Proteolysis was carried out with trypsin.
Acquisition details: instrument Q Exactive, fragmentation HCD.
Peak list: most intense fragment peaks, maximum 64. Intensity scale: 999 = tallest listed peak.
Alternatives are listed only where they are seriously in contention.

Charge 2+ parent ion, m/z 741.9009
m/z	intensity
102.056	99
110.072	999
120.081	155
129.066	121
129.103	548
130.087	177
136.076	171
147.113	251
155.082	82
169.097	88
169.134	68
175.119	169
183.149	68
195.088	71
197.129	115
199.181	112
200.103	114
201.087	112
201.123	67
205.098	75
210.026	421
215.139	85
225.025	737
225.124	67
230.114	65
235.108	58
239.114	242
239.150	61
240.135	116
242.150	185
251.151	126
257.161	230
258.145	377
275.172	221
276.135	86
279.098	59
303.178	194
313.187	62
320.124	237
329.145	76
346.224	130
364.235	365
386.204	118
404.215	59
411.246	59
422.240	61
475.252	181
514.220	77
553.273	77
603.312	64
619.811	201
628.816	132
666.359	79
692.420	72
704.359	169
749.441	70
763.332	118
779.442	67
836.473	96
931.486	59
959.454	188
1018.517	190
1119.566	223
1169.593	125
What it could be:
#1 LLHTSNITQAEQK (confidence 99%)
Modifications: none
Chemical formula: C63H107N19O22
Theoretical neutral mass: 1481.7838 Da
Share of listed intensity explained: 58%
Cleavages seen: 11 of 12
Precursor neutral mass: 1481.787 Da
Order not fixed by the main ion series: none
Peak annotations: {"y1": 147.113, "y2": 275.172, "y3": 404.215, "y4": 475.252, "y5": 603.312, "y6": 704.359, "y8": 931.486, "y9": 1018.517, "y10": 1119.566, "y11++": 628.816, "b3": 364.235, "b6": 666.359, "b7": 779.442, "y1-H2O": 129.103, "y1-NH3": 130.087, "y2-H2O": 257.161, "y2-NH3": 258.145, "y3-H2O": 386.204, "y11-H2O++": 619.811, "b3-H2O": 346.224, "a2": 199.181, "internal IT-H2O": 197.129, "internal QA": 200.103, "internal AE": 201.087, "internal IT": 215.139, "internal TQ": 230.114, "internal HT": 239.114, "internal LH": 251.151, "internal QAE": 329.145, "imm E": 102.056, "imm H": 110.072}